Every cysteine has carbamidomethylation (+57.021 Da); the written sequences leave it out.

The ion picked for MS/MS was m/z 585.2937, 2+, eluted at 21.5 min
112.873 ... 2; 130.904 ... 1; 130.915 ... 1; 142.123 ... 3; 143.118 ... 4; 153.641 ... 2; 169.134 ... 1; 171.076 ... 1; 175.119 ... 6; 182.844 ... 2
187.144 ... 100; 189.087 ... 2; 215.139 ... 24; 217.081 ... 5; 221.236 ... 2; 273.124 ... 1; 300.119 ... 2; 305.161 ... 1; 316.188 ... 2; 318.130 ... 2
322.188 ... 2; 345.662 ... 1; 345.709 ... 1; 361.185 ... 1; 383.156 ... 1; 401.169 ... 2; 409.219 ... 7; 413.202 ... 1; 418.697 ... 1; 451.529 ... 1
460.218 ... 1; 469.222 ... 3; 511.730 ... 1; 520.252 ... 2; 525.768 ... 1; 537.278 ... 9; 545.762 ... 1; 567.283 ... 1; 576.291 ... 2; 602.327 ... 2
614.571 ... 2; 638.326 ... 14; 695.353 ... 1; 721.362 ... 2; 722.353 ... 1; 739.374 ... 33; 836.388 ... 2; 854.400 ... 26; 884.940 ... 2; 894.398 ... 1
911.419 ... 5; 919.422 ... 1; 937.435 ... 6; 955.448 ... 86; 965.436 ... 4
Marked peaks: y1 at 175.119 | a2 at 187.144 | internal-TD-CO at 189.087 | b2 at 215.139 | internal-TD at 217.081 | internal-TDT-H2O at 300.119 | y2-NH3 at 305.161 | b3 at 316.188 | internal-TDT at 318.130 | y2 at 322.188 | y6-H2O 2+ at 361.185 | y3 at 409.219 | b4-H2O at 413.202 | y7-H2O 2+ at 418.697 | y8-H2O 2+ at 469.222 | y4-NH3 at 520.252 | y9-H2O 2+ at 525.768 | y4 at 537.278 | prec-H2O 2+ at 576.291 | y5 at 638.326 | y6-H2O at 721.362 | y6-NH3 at 722.353 | y6 at 739.374 | y7-H2O at 836.388 | y7 at 854.400 | y8-H2O at 937.435 | y8 at 955.448
Rank 1: TLTDTTQSFR
Estimated confidence: 0.99
Mass error: +0.4 ppm
Explained intensity: 87%
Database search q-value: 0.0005
Protein match: Histone demethylase JHD2 (JHD2, P47156)
Protein positions: 134-143
Taxon: Saccharomyces cerevisiae
Residues the ladder does not order: T1-L2

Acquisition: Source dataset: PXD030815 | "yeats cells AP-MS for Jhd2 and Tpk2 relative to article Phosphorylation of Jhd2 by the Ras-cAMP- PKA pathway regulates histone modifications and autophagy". Sampled organism(s): Saccharomyces cerevisiae. Proteins were digested with trypsin. Data were collected with HCD fragmentation on Q Exactive HF.